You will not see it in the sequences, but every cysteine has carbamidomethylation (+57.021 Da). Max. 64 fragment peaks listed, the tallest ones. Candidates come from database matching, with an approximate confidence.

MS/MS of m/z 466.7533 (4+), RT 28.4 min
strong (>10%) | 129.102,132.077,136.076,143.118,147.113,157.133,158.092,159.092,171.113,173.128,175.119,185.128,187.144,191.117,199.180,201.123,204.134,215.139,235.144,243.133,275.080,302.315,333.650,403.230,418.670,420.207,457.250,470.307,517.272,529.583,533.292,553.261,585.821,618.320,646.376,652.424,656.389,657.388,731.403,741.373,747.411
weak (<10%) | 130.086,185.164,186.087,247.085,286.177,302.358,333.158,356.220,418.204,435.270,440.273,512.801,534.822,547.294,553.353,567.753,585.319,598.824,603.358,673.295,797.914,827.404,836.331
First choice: IELPSQDGGESVVIHKR - 90%
Modified residues: none
Formula: C80H134N24O27
Calculated monoisotopic mass: 1862.9850 Da
Mass error: -0.5 ppm
Matched intensity: 13%
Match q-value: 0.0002
Assigned peaks: 175.119: y1; 215.139: a2; 652.424: y5; 243.133: b2; 158.092: y1-17; 553.353: y4; 440.273: y3; 512.801: y9(2+); 356.220: b3; 598.824: y11(2+)

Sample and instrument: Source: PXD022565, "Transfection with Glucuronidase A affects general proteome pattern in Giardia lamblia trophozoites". Taxonomy: Giardia duodenalis assemblage B. The sample: strain: WBC6; material: trophozoites; genotype: wild type (untransfected); medium: modified TYI-S-33. Digestion: trypsin. The peptide ions were fragmented by HCD; the mass spectrometer was Q Exactive HF.